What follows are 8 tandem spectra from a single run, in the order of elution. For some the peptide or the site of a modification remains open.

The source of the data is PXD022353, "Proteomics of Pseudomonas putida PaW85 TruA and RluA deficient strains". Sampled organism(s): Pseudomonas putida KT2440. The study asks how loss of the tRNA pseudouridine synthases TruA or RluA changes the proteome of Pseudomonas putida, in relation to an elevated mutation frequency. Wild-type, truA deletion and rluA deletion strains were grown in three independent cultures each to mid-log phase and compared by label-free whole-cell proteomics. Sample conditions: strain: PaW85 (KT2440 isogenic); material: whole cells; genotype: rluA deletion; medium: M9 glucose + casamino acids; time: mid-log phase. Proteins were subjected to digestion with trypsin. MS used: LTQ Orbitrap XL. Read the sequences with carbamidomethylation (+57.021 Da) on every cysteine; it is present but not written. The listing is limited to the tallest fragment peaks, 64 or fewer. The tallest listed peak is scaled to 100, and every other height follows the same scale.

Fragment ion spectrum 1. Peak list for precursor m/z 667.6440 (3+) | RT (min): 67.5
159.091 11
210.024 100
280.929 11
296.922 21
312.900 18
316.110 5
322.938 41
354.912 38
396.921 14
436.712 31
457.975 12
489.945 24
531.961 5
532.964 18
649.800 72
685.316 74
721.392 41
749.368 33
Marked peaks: y12++ 685.316, y11++ 649.800, y13++ 749.368, y7++ 436.712, W immonium 159.091, b3+ 316.110
Shortlist:
  ADEWKAPEAEPGEREER with an M+2 precursor (weak)
  ADEWKAPEAEPEEREGR with an M+2 precursor (very weak)
Different peptides fit this precursor.

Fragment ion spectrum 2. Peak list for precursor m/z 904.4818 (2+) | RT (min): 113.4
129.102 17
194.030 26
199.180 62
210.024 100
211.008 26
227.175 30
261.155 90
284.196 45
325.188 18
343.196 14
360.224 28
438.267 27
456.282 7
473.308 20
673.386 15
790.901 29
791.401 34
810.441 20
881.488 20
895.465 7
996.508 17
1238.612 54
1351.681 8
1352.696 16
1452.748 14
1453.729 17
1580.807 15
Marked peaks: y2+ 261.155, a2+ 199.180, y11+ 1238.612, b3+ 284.196, y15++ M+1 791.401, b2+ 227.175, y15++ 790.901, y3+ 360.224, b5-H2O+ 438.267, y8+ 881.488, y4+ 473.308, y7+ 810.441, y1-H2O+ 129.102, y12+ M+1 1352.696, y6+ 673.386, y15+ 1580.807, y13+ 1452.748, y3-NH3+ 343.196, y12+ 1351.681, precursor-NH3++ 895.465, b5+ 456.282
Shortlist:
  ILGATIDQNAHAELVNK with an M+1 precursor (moderate)
  ILGATIDQN[Deamidated]AHAELVNK (very weak)
The extra dalton could be deamidation or an isotope peak.

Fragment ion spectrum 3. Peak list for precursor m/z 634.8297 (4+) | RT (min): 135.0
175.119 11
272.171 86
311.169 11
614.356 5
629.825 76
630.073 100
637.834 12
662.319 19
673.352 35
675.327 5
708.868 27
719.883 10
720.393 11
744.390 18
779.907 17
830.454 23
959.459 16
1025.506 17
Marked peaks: precursor-NH3++++ 630.073, y2+ 272.171, precursor-H2O++++ 629.825, y12++ 673.352, y13++ 708.868, b6-NH3+ 662.319, y14++ 744.390, y15++ 779.907, b9-NH3+ 959.459, y11++ 637.834, y1+ 175.119
Shortlist:
  QPARPEPAEAAAASFAPRPFAEPR with an M+2 precursor (strong)

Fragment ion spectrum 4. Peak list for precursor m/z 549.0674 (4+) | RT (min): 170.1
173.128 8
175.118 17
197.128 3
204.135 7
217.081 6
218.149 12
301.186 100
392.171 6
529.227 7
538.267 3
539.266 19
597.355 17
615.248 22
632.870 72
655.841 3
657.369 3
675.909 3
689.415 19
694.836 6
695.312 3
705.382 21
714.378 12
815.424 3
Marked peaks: y3+ 301.186, b12++ 632.870, b13++ 689.415, b11++ 597.355, y8+ 714.378, y2+ 204.135, y9+ 815.424
Shortlist:
  KDKLRPGDILGALTGDAGIPGK with an M+1 precursor (moderate)
  KDKLRPGDILGALTGDAGLPGK with an M+1 precursor (very weak)
Mass alone cannot separate the I and L versions.

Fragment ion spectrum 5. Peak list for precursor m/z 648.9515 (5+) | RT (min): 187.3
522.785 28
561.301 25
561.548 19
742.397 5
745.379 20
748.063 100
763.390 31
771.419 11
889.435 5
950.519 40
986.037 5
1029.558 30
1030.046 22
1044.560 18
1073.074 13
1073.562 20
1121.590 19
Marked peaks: y21+++ 748.063, y17++ 950.519, y6+ 763.390, y19++ 1029.558, y9++ 522.785, y6-H2O+ 745.379, y21++ 1121.590, y9+ 1044.560, y20++ 1073.074, b8+ 771.419, y18++ 986.037
Shortlist:
  AILTSDLGLNPSSAGTTIRVPMPALTEETRK with an M+1 precursor (strong)

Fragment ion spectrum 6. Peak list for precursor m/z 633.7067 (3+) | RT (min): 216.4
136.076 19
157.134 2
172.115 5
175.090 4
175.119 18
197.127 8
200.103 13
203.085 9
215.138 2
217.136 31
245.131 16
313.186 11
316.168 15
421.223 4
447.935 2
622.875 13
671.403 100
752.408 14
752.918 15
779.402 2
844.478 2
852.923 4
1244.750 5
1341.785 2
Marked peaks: y12++ 671.403, a2+ 217.136, y1+ 175.119, b2+ 245.131, b3+ 316.168, int(AQ) 200.103, y11++ 622.875, int(LAQ) 313.186, y11+ 1244.750, y12+ 1341.785
Shortlist:
  MLAQLPPALQSLHLPLR with an M+1 precursor (strong)

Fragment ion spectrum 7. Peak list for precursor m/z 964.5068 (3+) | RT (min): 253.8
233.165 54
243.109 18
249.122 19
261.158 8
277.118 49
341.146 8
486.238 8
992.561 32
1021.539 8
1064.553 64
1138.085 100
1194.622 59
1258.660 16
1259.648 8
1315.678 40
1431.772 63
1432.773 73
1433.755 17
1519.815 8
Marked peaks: y20++ 1138.085, y19++ 1064.553, y21++ 1194.622, a2+ 233.165, y24++ 1315.678, int(NGA) 243.109, y23++ 1258.660, b2+ 261.158, b5-NH3+ 486.238
Shortlist:
  LFNGALFSLPLGDRGIELDDSDLWVK with an M+1 precursor (very weak)
  LFNGALFSLPLGDRGIELDDSDIWVK with an M+1 precursor (very weak)
  LFNGALFSLPLGERGIELDDSDVWVK with an M+1 precursor (very weak)

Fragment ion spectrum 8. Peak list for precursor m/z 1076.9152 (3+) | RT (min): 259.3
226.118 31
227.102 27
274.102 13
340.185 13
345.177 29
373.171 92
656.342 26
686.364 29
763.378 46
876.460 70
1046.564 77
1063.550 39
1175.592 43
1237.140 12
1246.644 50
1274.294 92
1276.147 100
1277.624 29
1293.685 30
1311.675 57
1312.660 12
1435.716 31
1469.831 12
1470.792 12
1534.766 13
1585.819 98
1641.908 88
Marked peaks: y15+ 1585.819, b14+ 1641.908, y10+ 1046.564, y8+ 876.460, y12+ 1246.644, y7+ 763.378, y11+ 1175.592, int(PQ) 226.118, int(PE) 227.102, int(PEI) 340.185, y26-NH3++ 1470.792
Shortlist:
  TAPQMLIELFRIEVPEIAEGLIEVMAASR with an M+2 precursor (weak)